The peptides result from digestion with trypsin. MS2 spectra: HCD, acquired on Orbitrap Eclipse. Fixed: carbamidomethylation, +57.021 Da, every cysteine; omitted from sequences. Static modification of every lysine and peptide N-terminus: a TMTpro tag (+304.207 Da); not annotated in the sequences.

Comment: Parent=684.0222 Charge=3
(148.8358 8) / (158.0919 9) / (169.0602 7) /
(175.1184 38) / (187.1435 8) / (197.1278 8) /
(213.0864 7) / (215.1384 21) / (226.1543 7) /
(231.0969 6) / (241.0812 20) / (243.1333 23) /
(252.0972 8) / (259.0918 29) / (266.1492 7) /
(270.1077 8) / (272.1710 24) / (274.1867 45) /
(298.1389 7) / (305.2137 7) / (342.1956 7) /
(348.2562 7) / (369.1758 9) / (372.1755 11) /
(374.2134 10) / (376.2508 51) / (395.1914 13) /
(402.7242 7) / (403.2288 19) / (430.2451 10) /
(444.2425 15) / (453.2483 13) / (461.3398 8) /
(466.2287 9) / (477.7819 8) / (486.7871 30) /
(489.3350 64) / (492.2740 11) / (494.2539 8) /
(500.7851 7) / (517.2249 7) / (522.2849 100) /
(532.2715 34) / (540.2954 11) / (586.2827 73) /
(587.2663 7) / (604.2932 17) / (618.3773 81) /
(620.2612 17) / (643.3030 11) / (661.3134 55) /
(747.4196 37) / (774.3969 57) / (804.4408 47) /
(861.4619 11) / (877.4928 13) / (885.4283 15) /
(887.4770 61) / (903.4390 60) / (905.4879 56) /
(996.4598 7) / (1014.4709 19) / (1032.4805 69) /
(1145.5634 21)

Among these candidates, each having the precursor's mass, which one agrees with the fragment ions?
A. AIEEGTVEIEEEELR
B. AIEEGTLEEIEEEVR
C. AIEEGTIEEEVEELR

B

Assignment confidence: 0.99
Fragment annotation: y1-NH3 158.0919, y1 175.1184, int TL-CO 187.1435, int TL-H2O 197.1278, int TL 215.1384, int EE-CO 231.0969, int EE-H2O 241.0812, int IE 243.1333, int EE 259.0918, y2 274.1867, whole tag 305.2137, a1 348.2562, int IEE 372.1755, b1 376.2508, y3 403.2288, a2 461.3398, b2 489.3350, y4 532.2715, b3 618.3773, y5-H2O 643.3030, y5 661.3134, b4 747.4196, y6 774.3969, b5 804.4408, a6 877.4928, y7-H2O 885.4283, b6-H2O 887.4770, y7 903.4390, b6 905.4879, y8-H2O 1014.4709, y8 1032.4805, y9 1145.5634